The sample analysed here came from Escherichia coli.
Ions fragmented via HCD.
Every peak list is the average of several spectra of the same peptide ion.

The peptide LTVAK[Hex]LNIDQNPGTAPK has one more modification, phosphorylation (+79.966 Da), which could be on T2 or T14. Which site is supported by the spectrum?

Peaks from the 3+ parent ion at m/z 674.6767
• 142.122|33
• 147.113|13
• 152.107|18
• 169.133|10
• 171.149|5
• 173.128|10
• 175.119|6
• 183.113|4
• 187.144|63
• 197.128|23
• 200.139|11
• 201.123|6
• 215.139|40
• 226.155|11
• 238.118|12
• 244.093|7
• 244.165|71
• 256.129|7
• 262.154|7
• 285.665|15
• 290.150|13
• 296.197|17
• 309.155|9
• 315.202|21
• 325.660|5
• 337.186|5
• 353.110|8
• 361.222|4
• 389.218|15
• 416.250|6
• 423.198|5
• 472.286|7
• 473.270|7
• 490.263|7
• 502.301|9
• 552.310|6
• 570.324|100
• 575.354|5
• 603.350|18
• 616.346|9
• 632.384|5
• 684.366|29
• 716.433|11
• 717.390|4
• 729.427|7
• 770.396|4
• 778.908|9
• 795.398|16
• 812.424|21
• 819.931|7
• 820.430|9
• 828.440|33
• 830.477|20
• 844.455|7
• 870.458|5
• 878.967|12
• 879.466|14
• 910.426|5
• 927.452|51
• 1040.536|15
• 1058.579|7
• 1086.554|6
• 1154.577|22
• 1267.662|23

The modification lies on T2, hence LT[Phospho]VAK[Hex]LNIDQNPGTAPK. Take y6 at 570.324, y7 at 684.366 and y9 at 927.452: this evidence fits T2 and not T14.

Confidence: 99%
Matched peaks: y1 (147.113) | y2 (244.165) | y3 (315.202) | y4 (416.250) | y5 (473.270) | y6 (570.324) | y6 2+ (285.665) | y7 (684.366) | y8 (812.424) | y9 (927.452) | y10 (1040.536) | y11 (1154.577) | y12 (1267.662) | y2-H2O (226.155) | y6-H2O (552.310) | y8-NH3 (795.398) | y9-NH3 (910.426) | y13-H2O 2+ (770.396) | b2-H3PO4 (197.128) | b3-H3PO4 (296.197) | int. PGT-H2O (238.118) | int. DQ (244.093) | int. PGT (256.129)